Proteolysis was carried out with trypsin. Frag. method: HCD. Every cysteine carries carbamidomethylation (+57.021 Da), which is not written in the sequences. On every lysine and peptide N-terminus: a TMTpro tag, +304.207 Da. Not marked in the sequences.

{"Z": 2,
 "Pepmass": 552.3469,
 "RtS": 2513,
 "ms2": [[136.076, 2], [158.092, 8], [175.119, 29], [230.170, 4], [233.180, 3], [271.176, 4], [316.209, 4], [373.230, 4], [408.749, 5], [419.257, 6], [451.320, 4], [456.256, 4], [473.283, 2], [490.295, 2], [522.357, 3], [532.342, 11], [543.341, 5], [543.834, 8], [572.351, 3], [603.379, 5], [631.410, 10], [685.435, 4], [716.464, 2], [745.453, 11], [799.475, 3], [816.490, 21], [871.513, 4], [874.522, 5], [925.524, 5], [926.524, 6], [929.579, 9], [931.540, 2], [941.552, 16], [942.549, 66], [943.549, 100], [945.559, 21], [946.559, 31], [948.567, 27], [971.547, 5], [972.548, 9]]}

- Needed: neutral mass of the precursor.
  1102.679 Da, found by subtracting 1.00728 from the m/z and multiplying the difference by 2.

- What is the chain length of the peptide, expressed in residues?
  It contains 7 residues.

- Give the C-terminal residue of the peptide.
  Arginine [R].

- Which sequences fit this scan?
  {"NLVNALR": 0.99}

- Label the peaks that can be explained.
  158.09 -> y1-NH3, 175.12 -> y1, 271.18 -> y2-NH3, 419.26 -> b1, 456.26 -> y4-NH3, 473.28 -> y4, 532.34 -> b2, 543.34 -> parent-H2O²⁺, 543.83 -> parent-NH3²⁺, 572.35 -> y5, 631.41 -> b3, 685.44 -> y6, 745.45 -> b4, 816.49 -> b5, 929.58 -> b6

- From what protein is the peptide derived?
  Connector enhancer of kinase suppressor of ras 2 (Cnksr2, Q80YA9), residues 277 to 283.

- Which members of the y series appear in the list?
  y1, y4, y5 and y6.

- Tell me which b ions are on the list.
  b1, b2, b3, b4, b5 and b6.

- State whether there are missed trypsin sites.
  No missed cleavages.